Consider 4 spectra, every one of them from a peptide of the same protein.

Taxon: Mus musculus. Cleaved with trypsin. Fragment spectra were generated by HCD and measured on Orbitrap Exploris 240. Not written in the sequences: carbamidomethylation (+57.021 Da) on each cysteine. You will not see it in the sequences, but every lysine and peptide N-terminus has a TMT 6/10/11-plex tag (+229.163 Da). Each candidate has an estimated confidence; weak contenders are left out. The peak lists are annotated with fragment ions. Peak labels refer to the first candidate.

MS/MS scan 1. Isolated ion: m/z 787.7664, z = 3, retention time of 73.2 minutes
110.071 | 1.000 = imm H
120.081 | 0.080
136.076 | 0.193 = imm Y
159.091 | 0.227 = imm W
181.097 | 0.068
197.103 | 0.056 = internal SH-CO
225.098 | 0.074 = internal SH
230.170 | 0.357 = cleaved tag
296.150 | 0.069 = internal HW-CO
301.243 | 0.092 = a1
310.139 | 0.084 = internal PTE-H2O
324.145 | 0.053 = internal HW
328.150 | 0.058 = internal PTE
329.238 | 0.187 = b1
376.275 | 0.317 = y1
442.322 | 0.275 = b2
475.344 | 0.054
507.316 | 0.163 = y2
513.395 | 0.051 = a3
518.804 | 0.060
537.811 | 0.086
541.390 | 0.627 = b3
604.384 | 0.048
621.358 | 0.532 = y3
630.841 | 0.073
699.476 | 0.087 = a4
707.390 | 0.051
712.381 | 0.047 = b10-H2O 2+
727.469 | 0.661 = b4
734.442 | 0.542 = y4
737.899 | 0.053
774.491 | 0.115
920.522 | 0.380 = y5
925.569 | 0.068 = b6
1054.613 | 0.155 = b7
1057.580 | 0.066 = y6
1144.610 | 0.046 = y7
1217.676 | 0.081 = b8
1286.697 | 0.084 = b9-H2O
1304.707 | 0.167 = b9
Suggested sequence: VLVWPTEYSHWINMK
Conf.: 99%

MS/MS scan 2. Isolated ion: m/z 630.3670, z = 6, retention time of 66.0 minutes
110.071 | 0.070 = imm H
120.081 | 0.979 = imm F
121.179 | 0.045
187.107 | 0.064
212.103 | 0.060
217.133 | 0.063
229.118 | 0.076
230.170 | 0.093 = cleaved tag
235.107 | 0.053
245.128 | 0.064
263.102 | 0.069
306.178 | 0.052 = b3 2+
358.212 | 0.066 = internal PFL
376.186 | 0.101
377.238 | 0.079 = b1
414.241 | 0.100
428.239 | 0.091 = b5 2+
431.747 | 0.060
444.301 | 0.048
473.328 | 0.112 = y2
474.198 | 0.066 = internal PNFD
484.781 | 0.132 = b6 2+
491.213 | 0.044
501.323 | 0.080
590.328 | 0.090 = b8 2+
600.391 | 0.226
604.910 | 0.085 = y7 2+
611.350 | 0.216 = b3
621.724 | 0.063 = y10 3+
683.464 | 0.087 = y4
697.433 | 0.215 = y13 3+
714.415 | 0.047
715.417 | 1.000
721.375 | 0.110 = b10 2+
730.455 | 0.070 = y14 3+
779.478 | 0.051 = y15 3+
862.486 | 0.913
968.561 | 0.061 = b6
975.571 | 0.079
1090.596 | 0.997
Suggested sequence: FPHPFLPNFDFVGGLHCKPAKPLPK
Conf.: 99%

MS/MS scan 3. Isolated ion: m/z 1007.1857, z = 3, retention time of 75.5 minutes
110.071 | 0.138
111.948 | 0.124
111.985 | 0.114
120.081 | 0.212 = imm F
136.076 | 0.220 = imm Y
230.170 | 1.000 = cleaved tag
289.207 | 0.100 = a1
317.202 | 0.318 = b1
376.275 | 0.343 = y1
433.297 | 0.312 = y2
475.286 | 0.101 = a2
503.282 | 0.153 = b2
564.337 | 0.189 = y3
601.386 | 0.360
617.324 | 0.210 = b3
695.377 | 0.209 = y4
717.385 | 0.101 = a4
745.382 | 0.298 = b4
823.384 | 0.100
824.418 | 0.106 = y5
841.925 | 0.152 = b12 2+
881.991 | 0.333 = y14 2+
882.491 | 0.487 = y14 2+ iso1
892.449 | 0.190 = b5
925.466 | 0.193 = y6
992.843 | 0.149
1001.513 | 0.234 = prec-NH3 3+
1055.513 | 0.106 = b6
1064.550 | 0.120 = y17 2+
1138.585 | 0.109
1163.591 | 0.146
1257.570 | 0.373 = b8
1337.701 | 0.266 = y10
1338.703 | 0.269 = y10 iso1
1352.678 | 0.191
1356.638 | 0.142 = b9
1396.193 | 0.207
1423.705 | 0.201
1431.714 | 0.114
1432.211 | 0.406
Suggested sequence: SWNQFYSDVLGRPTTLTEMMGK
Conf.: 99%

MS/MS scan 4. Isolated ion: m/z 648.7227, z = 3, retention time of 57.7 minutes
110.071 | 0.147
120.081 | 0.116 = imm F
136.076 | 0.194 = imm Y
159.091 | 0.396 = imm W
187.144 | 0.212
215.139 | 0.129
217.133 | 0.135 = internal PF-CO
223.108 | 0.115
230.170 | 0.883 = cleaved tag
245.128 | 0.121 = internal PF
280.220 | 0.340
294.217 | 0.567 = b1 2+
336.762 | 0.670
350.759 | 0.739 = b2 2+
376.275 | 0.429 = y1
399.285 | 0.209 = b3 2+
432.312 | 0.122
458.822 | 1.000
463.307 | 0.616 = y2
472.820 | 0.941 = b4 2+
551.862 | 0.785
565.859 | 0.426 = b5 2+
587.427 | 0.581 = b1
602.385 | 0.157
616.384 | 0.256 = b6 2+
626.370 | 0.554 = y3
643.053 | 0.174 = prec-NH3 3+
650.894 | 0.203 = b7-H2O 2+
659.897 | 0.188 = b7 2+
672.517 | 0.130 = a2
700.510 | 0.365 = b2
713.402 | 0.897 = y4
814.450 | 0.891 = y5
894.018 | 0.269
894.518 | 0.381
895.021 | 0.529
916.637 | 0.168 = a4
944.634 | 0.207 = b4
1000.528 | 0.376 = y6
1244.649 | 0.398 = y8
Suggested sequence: KLPFWTSYSK
Conf.: 99%

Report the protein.
UDP-glucuronosyltransferase (Ugt2b1, Q8R084).

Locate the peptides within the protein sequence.
VLVWPTEYSHWINMK (26-40), KLPFWTSYSK (103-112), SWNQFYSDVLGRPTTLTEMMGK (232-253), FPHPFLPNFDFVGGLHCKPAKPLPK (267-291).

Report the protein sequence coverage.
72 out of 529 residues (14%).